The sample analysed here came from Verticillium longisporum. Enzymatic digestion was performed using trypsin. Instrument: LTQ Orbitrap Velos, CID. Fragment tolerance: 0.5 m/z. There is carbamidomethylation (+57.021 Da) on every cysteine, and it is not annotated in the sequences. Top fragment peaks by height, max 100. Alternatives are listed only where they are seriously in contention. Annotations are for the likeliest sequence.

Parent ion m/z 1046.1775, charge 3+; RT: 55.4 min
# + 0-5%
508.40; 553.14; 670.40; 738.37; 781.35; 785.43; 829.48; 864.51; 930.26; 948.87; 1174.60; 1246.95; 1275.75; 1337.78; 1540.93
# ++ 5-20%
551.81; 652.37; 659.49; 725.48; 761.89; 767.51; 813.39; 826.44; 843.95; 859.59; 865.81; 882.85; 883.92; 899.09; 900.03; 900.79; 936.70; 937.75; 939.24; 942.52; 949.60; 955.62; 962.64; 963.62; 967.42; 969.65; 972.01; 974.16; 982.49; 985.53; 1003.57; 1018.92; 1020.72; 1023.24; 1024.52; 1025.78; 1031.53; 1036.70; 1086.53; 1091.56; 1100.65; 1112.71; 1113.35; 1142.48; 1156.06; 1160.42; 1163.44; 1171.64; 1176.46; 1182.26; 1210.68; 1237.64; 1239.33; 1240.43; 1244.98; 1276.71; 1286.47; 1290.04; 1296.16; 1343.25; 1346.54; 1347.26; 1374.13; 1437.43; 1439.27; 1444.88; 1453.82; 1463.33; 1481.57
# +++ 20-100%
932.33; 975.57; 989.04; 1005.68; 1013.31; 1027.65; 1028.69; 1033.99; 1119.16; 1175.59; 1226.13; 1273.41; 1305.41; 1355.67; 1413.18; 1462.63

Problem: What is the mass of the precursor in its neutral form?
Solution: Subtract 1.00728 from the m/z and multiply the result by 3: 3135.511 Da.

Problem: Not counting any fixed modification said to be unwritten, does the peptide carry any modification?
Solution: Affirmative: oxidation on M11.

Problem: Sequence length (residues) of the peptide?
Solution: Number of residues: 28.

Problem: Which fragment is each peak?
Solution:
y13++ 761.89
y14++ 826.44
y16++ 932.33
y25+++ 942.52
y26+++ 975.57
y17++ 989.04
b10+ 1013.31
b19++ 1018.92
b20-H2O++ 1091.56
b20++ 1100.65
y19++ 1119.16
b11-H2O+ 1142.48
b11+ 1160.42
y20++ 1175.59
y21++ 1226.13
b22++ 1239.33
b12+ 1273.41
y22++ 1276.71
y11+ 1286.47
y23++ 1305.41
y24-H2O++ 1346.54
y24++ 1355.67
y25++ 1413.18
y26++ 1462.63
b27++ 1481.57

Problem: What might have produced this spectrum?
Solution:
  VIVDTGTTLLM(ox)LPDEHVDAYYDQVEGAR [very strong, 99%]

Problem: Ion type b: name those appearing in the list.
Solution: b10, b11, b12, b19, b20, b22 and b27.

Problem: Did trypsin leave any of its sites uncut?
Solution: Zero.

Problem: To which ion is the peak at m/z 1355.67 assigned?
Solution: The signal at m/z 1355.67 corresponds to y24++, namely the last 24 residues (TGTTLLMLPDEHVDAYYDQVEGAR), charge 2+.

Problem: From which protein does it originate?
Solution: Peptidase A1 domain-containing protein (BN1723_016169, A0A0G4N9U1), residues 372 to 399; the same sequence is also encoded elsewhere (other genes: 3).